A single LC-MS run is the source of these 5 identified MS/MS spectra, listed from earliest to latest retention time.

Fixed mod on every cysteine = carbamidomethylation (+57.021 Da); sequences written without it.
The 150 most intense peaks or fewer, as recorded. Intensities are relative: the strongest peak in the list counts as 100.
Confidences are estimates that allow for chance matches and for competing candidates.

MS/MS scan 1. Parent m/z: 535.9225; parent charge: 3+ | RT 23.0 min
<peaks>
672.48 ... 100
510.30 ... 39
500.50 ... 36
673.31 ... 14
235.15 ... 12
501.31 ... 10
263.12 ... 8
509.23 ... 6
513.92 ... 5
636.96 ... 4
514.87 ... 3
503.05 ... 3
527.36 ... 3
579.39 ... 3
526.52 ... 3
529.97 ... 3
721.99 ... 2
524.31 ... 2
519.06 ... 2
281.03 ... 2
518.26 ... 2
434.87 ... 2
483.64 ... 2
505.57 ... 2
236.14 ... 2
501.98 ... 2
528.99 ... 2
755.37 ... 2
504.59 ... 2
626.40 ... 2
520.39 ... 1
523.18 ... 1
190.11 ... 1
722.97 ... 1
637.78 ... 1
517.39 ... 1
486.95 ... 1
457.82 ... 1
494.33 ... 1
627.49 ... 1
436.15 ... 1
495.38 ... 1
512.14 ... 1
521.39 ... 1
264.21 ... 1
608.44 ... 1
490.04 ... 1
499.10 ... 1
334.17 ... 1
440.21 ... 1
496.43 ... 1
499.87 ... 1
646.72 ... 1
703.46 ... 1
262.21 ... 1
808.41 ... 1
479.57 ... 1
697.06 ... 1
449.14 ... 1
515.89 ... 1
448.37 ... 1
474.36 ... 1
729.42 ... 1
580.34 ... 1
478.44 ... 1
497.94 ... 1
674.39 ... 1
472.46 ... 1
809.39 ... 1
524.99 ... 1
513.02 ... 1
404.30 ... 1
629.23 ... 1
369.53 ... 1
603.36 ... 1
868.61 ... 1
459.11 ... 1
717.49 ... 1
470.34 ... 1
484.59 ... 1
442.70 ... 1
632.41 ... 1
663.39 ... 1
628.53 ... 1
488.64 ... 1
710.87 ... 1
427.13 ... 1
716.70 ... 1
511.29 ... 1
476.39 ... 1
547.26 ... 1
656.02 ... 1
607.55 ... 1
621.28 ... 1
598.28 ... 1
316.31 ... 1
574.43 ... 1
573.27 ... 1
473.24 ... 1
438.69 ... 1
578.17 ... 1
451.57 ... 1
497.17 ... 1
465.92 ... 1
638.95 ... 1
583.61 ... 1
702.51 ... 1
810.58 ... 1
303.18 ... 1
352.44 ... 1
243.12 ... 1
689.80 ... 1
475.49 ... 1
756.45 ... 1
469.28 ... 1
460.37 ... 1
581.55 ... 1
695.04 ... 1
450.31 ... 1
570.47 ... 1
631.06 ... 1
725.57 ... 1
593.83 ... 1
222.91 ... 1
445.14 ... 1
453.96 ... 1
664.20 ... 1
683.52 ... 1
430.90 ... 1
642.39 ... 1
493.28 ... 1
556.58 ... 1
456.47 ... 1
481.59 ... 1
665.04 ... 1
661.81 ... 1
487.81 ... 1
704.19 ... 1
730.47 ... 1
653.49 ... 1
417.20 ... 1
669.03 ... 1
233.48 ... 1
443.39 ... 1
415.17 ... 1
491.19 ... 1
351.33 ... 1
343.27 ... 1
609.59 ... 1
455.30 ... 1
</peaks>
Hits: {"YVADENPDEEIRR": "90%"}
Molecular formula: C67H104N20O26; Precursor error: +1.6 ppm
Peak identities:
y9^2+: 579.39
y10^2+: 636.96
y11^2+: 672.48
y12^2+: 721.99
b2: 263.12
a2: 235.15
precursor-H2O^3+: 529.97

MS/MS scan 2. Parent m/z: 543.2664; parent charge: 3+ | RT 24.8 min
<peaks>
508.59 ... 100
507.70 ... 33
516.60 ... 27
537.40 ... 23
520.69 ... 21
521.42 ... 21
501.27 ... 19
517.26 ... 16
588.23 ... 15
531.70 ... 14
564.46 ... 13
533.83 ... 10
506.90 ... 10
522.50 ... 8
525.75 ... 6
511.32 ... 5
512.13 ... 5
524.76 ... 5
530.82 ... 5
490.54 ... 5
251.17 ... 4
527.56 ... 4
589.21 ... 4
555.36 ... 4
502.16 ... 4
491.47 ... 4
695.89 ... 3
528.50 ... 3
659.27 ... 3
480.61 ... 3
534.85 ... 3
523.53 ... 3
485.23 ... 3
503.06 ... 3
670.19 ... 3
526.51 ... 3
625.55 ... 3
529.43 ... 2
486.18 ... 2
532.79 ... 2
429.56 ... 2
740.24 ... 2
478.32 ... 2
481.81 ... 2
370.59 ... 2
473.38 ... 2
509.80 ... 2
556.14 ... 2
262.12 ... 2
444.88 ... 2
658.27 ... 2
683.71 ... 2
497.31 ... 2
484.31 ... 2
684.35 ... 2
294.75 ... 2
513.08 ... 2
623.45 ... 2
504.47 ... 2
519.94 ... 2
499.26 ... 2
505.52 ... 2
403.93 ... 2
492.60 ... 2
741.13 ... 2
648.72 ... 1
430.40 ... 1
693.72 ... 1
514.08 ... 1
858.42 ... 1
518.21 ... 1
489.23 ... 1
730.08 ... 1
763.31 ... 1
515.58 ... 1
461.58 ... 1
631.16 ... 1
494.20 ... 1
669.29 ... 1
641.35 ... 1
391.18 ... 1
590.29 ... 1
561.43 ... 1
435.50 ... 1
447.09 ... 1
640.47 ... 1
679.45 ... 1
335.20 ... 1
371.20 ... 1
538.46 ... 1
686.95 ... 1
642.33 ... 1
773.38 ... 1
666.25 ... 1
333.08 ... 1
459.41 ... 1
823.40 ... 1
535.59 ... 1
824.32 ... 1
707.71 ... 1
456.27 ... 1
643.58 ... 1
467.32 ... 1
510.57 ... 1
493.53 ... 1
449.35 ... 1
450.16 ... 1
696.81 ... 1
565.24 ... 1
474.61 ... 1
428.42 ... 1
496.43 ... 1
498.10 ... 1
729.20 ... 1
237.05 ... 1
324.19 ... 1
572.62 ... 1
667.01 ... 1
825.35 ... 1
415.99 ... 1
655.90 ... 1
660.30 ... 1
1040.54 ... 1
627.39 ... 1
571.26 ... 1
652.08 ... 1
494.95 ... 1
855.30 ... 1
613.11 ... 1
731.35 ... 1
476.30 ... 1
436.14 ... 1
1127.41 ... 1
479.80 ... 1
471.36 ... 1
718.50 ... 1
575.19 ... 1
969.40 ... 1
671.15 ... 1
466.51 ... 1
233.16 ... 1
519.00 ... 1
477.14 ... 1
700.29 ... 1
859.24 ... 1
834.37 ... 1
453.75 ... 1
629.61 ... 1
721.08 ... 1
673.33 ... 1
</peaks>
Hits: {"HAFEALADNASPAASR": "99%"}
Molecular formula: C69H106N22O24; Precursor error: +1.4 ppm
Peak identities:
y2: 262.12
y5: 501.27
y5^2+: 251.17
y6: 588.23
y7: 659.27
b7: 740.24
b10^2+: 520.69
b11^2+: 564.46
y5 13C: 502.16
y6 13C: 589.21
y7 13C: 660.30

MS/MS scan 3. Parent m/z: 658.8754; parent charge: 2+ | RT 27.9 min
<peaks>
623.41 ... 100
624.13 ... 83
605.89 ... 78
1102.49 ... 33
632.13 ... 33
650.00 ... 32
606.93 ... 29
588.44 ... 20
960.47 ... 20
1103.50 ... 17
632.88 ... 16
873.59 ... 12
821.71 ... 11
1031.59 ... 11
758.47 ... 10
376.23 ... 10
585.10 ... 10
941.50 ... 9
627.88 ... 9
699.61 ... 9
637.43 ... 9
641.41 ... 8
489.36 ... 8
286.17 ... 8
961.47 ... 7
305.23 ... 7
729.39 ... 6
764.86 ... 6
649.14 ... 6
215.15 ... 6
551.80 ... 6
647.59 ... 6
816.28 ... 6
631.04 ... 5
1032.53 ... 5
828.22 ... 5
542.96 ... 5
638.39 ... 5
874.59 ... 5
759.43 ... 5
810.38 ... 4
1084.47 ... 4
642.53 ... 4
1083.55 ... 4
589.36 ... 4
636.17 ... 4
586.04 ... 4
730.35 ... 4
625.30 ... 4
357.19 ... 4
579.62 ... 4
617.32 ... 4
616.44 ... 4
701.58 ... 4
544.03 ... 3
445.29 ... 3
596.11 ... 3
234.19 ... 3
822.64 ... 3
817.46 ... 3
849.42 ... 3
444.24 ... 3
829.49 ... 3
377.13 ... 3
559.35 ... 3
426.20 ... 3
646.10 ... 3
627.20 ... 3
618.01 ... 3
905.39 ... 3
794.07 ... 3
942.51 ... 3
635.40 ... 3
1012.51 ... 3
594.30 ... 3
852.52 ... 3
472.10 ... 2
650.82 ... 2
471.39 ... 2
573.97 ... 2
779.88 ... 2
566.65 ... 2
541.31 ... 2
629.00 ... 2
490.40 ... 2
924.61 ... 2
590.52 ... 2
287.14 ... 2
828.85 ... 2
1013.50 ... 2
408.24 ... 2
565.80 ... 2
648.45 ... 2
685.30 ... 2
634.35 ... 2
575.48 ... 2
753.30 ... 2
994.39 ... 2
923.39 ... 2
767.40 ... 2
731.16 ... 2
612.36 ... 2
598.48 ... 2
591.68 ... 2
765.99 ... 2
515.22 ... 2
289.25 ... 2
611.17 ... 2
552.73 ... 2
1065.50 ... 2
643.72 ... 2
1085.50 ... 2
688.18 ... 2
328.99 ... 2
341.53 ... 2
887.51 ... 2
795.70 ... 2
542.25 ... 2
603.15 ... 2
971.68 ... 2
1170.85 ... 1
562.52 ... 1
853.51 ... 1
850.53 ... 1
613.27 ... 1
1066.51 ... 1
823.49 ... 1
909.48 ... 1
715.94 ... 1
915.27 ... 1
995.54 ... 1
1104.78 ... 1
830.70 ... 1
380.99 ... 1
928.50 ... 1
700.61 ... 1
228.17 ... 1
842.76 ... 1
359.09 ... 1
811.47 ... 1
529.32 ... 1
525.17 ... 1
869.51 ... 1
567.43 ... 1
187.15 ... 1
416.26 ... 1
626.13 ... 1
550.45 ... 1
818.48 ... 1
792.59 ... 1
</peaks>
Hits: {"TLAASDGIVIAASK": "99%"}
Molecular formula: C57H101N15O20; Precursor error: +1.2 ppm
Peak identities:
y2: 234.19
y3: 305.23
y4: 376.23
y5: 489.36
y6: 588.44
y8: 758.47
y9: 873.59
y10: 960.47
y11: 1031.59
y12: 1102.49
b2: 215.15
b3: 286.17
b4: 357.19
b5: 444.24
b6: 559.35
b7: 616.44
b8: 729.39
b10: 941.50
b11: 1012.51
b12: 1083.55
b5-H2O: 426.20
b6-H2O: 541.31
b9-H2O: 810.38
precursor-H2O^2+: 650.00
y4 13C: 377.13
y5 13C: 490.40
y6 13C: 589.36
y8 13C: 759.43
b9-H2O 13C: 811.47
y9 13C: 874.59
y10 13C: 961.47
y11 13C: 1032.53
y12 13C: 1103.50

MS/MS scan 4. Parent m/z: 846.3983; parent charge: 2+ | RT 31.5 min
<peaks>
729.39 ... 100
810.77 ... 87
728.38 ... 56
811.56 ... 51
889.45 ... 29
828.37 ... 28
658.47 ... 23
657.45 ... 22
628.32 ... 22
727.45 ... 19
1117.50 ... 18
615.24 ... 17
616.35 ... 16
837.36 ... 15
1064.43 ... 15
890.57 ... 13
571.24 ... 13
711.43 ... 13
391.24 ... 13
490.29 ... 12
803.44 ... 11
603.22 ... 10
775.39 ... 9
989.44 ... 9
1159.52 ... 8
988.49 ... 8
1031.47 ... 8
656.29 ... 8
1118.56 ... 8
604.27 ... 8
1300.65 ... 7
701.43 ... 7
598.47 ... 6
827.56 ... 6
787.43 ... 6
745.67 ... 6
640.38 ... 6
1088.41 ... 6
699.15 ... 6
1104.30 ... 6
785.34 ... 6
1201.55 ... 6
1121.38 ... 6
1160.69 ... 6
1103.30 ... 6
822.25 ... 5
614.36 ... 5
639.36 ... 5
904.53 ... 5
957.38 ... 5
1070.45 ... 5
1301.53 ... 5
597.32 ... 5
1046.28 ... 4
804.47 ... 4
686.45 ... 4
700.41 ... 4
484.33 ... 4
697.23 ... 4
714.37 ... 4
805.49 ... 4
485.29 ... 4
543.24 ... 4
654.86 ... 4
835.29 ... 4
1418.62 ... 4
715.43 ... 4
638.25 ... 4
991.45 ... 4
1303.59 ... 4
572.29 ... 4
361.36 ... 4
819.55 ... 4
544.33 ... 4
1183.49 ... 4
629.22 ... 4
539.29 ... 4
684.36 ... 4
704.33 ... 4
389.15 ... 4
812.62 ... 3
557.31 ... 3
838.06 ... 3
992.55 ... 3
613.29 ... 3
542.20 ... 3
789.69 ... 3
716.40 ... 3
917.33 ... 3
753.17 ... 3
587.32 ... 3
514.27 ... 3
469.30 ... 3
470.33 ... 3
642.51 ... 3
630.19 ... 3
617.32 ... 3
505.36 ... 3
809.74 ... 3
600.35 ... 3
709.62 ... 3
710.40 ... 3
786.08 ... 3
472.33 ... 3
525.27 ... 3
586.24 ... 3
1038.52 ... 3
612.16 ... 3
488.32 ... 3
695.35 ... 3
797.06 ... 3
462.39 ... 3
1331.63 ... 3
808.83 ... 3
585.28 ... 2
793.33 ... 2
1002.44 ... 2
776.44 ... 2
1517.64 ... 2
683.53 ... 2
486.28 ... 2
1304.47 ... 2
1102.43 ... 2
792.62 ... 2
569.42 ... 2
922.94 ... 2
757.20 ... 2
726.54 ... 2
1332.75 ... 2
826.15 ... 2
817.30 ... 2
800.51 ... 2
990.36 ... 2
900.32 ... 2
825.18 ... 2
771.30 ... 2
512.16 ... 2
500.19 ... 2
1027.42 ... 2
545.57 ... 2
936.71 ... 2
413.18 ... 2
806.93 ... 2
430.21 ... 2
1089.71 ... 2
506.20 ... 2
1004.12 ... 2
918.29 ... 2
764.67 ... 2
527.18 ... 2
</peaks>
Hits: {"SADDSVEVNFGPLGER": "99%"}
Molecular formula: C71H110N20O28; Precursor error: +1.3 ppm
Peak identities:
y5: 571.24
y6: 628.32
y7: 775.39
y8: 889.45
y9: 988.49
y10: 1117.50
b4: 389.15
b7: 704.33
b9: 917.33
b10: 1064.43
b11: 1121.38
b13: 1331.63
b15: 1517.64
b8-H2O: 785.34
b9-NH3: 900.32
precursor-H2O^2+: 837.36
y5 13C: 572.29
y6 13C: 629.22
y7 13C: 776.44
y8 13C: 890.57
b9 13C: 918.29
y10 13C: 1118.56
b13 13C: 1332.75

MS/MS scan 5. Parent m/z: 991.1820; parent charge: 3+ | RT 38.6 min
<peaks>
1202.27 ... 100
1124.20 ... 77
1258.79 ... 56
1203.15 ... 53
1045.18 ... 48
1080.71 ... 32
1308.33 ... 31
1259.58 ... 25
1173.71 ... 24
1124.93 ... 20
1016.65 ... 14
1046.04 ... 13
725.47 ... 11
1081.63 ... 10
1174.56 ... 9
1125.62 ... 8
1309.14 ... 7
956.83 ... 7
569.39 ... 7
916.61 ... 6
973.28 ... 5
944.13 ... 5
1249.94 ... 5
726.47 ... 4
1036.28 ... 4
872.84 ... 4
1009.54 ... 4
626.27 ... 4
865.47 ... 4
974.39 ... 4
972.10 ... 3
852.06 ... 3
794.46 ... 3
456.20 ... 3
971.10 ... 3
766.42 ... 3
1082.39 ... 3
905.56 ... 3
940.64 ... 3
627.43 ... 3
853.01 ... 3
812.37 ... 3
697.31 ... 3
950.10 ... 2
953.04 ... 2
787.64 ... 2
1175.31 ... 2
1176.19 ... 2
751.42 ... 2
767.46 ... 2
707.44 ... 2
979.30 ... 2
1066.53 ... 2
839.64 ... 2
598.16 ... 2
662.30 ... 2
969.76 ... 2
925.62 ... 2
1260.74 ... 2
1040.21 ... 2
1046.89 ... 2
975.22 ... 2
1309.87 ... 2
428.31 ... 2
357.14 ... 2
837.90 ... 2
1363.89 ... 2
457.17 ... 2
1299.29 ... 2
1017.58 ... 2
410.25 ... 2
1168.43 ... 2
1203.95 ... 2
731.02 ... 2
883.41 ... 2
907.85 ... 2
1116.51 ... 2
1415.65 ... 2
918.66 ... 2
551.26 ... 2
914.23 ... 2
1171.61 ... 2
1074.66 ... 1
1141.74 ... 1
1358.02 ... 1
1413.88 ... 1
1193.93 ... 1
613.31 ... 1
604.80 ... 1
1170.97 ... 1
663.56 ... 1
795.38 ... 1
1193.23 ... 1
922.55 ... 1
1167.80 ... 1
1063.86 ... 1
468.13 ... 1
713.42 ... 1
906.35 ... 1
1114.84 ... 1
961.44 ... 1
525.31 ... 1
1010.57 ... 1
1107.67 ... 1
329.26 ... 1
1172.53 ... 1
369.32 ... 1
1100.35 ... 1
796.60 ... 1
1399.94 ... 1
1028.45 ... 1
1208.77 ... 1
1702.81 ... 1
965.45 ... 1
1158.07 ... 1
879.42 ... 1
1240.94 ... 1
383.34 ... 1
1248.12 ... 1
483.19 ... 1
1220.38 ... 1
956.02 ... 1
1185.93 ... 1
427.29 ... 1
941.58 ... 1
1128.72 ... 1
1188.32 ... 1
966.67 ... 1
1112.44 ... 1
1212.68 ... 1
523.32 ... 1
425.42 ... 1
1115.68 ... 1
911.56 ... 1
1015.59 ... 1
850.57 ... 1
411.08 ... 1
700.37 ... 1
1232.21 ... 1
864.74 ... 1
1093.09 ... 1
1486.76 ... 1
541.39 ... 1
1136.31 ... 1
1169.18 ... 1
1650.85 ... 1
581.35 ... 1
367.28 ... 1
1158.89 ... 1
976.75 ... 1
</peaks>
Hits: {"AADVVLGVSAGSIEELHDTVEKIEAAGYK": "99%"}
Molecular formula: C130H211N33O46; Precursor error: +1.9 ppm
Peak identities:
y7: 751.42
y12^2+: 662.30
y14^2+: 787.64
y15^2+: 852.06
y16^2+: 916.61
y18^2+: 1016.65
y19^2+: 1045.18
y20^2+: 1080.71
y21^2+: 1124.20
y22^2+: 1173.71
y23^2+: 1202.27
y24^2+: 1258.79
y25^2+: 1308.33
b5: 456.20
b6: 569.39
b7: 626.27
b8: 725.47
b9: 812.37
b11: 940.64
b8-H2O: 707.44
b9-H2O: 794.46
b10-H2O: 865.47
b12-H2O: 1009.54
b8 13C: 726.47
b9-H2O 13C: 795.38
b11 13C: 941.58
b12-H2O 13C: 1010.57

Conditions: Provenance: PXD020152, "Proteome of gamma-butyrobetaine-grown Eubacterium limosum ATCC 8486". In terms of species, the sample is from Eubacterium limosum. Digestion: trypsin. The mass spectrometer was Orbitrap Fusion. MS2 resolution: low (0.5 m/z tolerance).